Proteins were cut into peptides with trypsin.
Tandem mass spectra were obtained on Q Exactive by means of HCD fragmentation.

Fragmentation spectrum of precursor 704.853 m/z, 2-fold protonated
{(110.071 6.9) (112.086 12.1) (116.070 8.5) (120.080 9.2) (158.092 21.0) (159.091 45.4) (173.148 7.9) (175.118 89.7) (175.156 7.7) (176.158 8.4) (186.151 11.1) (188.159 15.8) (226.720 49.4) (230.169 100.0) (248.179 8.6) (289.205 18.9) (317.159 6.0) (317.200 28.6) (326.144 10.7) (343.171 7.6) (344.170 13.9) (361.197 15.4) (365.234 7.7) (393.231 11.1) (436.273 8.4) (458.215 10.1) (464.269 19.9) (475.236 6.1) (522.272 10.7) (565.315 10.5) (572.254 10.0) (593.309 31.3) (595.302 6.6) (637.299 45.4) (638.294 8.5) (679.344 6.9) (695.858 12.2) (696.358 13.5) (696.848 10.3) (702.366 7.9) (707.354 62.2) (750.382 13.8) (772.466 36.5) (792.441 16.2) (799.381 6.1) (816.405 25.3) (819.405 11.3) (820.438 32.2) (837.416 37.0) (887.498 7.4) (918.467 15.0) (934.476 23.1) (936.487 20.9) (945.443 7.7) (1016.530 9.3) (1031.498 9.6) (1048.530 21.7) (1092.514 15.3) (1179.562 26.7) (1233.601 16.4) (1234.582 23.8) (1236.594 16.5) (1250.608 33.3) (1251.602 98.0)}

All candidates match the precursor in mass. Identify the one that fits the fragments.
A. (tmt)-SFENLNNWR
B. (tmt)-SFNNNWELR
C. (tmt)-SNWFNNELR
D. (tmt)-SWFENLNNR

Chosen: A ((tmt)-SFENLNNWR).

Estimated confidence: highly likely
Peak annotations:
imm. R-NH3: 112.09
imm. F: 120.08
y1-NH3+: 158.09
imm. W: 159.09
y1+: 175.12
whole tag: 230.17
a1+: 289.21
b1+: 317.20
y5-NH3++: 343.17
y2-NH3+: 344.17
y2+: 361.20
a2+: 436.27
y3-NH3+: 458.22
b2+: 464.27
y3+: 475.24
a3+: 565.32
y4-NH3+: 572.25
b3+: 593.31
prec-H2O++: 695.86
prec-NH3++: 696.36
prec-NH3++ iso1: 696.85
y5+: 702.37
b4+: 707.35
a5+: 792.44
y6-NH3+: 799.38
y6+: 816.41
b5+: 820.44
b6+: 934.48
y7+: 945.44
b7-NH3+: 1031.50
b7+: 1048.53
y8+: 1092.51
b8+: 1234.58